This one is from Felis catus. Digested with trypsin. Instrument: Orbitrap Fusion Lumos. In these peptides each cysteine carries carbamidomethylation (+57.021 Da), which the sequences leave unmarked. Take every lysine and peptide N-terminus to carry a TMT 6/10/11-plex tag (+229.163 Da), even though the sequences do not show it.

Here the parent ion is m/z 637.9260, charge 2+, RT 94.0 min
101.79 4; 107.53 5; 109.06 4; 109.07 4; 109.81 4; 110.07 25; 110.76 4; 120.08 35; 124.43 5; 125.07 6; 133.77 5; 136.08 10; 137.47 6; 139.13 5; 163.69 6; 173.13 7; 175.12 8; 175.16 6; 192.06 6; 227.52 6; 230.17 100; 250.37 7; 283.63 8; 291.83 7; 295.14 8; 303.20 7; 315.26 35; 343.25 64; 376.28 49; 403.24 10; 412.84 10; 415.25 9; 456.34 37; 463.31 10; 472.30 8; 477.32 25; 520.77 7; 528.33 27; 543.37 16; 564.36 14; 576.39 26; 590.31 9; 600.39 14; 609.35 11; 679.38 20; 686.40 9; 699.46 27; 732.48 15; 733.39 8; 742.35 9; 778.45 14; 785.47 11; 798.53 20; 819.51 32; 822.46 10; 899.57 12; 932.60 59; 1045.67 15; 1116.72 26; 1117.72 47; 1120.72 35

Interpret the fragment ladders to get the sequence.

A precursor at m/z 637.9260 with charge 2+ means a neutral mass of 1273.837 Da.

Take water plus a proton (19.018) as the start and read the y series from the C-terminus:
y1 376.28: +357.26 = K(+229.16)
y2 477.32: +101.04 = T
y3 576.39: +99.07 = V
y 732.48: +156.09 = perhaps R, or G + V (order unknown)
y 819.51: +87.03 = S
y 932.60: +113.09 = L/I
How far from the last y ion to MH+? 342.24 = L/I with the terminal +229.16

b series, N-terminal residue first, counted from a proton (1.007):
b1 343.25: +342.24 = L/I with the terminal +229.16
b2 456.34: +113.09 = L/I
b3 543.37: +87.03 = S
b4 600.39: +57.02 = G
b5 699.46: +99.07 = V
b6 798.53: +99.07 = V
b7 899.57: +101.04 = T
Going from the last b ion to the whole peptide (MH+ minus water): 357.26 = K(+229.16)

So the match is ILSGVVTK, and its mass works out to 1273.838 Da. These steps cannot tell L from I.

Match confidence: very high
Labelled peaks: [(230.17, "whole tag"), (315.26, "a1"), (343.25, "b1"), (376.28, "y1"), (456.34, "b2"), (477.32, "y2"), (543.37, "b3"), (576.39, "y3"), (600.39, "b4"), (699.46, "b5"), (732.48, "y5"), (798.53, "b6"), (819.51, "y6"), (899.57, "b7"), (932.60, "y7")]